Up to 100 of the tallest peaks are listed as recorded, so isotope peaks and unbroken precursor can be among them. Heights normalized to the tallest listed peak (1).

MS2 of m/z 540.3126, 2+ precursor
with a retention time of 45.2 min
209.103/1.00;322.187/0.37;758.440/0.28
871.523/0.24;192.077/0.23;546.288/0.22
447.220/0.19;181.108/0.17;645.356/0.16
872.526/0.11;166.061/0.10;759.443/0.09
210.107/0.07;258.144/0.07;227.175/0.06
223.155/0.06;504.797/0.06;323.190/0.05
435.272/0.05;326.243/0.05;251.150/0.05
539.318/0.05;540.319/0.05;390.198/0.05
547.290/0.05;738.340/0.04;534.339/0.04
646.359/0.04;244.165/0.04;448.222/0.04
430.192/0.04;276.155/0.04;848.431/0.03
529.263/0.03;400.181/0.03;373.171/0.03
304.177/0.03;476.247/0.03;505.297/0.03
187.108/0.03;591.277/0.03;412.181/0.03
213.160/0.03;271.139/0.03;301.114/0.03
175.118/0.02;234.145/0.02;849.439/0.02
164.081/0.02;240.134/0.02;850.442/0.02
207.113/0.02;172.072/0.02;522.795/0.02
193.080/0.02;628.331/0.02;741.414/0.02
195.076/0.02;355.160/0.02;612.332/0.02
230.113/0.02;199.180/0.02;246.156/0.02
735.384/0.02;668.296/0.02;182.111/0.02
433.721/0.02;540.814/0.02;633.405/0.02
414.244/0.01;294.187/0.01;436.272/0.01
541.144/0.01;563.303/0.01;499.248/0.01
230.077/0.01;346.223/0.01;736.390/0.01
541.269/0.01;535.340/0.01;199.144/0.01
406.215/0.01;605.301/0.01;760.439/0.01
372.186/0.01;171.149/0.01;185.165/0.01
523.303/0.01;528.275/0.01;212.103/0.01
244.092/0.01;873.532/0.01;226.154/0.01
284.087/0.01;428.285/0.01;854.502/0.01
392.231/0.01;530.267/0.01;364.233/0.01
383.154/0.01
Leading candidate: AHIIVVGNEK
Conf.: near certain, 99%
Molecular formula: C48H82N14O14
Precursor mass error: -2.6 ppm
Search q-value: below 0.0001
Protein: ATPase MipZ (SPO0689, Q5LVL1)
Organism: Ruegeria pomeroyi
Precursor neutral mass: 1078.611 Da
Assigned peaks: {"276.155": "y_2 +EK", "390.198": "y_3 +N", "447.220": "y_4 +G", "546.288": "y_5 +V", "645.356": "y_6 +V", "758.440": "y_7 +I", "871.523": "y_8 +I", "504.797": "y_9++ +H", "209.103": "b_2 +AH", "322.187": "b_3 +I", "435.272": "b_4 +I", "534.339": "b_5 +V", "633.405": "b_6 +V", "258.144": "y_2-H2O", "372.186": "y_3-H2O", "373.171": "y_3-NH3", "430.192": "y_4-NH3", "528.275": "y_5-H2O", "529.263": "y_5-NH3", "628.331": "y_6-NH3", "741.414": "y_7-NH3", "854.502": "y_8-NH3", "304.177": "b_3-H2O", "181.108": "a_2", "171.149": "internal-VV-CO", "172.072": "internal-GN", "185.165": "internal-IV-CO", "199.144": "internal-VV", "199.180": "internal-II-CO", "213.160": "internal-IV", "223.155": "internal-HI-CO", "227.175": "internal-II", "244.092": "internal-NE", "251.150": "internal-HI", "271.139": "internal-VGN", "301.114": "internal-GNE", "326.243": "internal-IIV", "364.233": "internal-HII", "400.181": "internal-VGNE", "182.111": "a_2 iso1", "210.107": "b_2 iso1", "323.190": "b_3 iso1", "436.272": "b_4 iso1", "448.222": "y_4 iso1", "505.297": "y_9++ iso1", "530.267": "y_5-NH3 iso1", "535.340": "b_5 iso1", "547.290": "y_5 iso1", "646.359": "y_6 iso1", "759.443": "y_7 iso1", "760.439": "y_7 iso2", "872.526": "y_8 iso1", "873.532": "y_8 iso2"}

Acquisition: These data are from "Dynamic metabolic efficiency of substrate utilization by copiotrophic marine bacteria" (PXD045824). The study's record names Alteromonas macleodii and Ruegeria pomeroyi DSS-3. Sample details: strain: DSS-3; material: cells; medium: acetate. Proteins were subjected to digestion with trypsin. The data come from Orbitrap Fusion.